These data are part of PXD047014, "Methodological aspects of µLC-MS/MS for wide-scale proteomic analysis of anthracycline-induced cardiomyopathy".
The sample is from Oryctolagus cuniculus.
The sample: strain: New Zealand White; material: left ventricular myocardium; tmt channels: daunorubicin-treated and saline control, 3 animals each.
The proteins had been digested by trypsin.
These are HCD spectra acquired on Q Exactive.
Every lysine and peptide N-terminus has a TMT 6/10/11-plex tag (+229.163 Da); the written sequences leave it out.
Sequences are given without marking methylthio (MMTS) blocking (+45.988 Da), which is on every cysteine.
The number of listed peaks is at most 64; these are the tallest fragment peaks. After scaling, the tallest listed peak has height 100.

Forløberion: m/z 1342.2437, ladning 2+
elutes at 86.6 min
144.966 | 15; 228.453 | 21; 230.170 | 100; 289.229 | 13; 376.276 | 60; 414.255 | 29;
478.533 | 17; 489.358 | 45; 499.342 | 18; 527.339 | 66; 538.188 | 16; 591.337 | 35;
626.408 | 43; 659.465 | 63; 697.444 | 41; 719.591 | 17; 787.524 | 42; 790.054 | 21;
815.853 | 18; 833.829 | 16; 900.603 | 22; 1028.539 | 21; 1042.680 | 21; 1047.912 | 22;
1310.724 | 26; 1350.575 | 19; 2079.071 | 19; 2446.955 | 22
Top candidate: M[Oxidation]TLVASEDYGDTLAAIQGLLK
Match confidence: strong, 90%
Precursor mass error: +6.4 ppm
Bond coverage: 7 of 20
Order not fixed by the main ion series: M1-L3, V4-L13, G18-L19
Explained peaks: 230.170 (cleaved tag) | 527.339 (b3-64) | 659.465 (y4) | 376.276 (y1) | 489.358 (y2) | 626.408 (b4-64) | 787.524 (y5) | 697.444 (b5-64) | 591.337 (b3) | 414.255 (b2-64) | 900.603 (y6) | 1042.680 (y8) | 1028.539 (b8-64)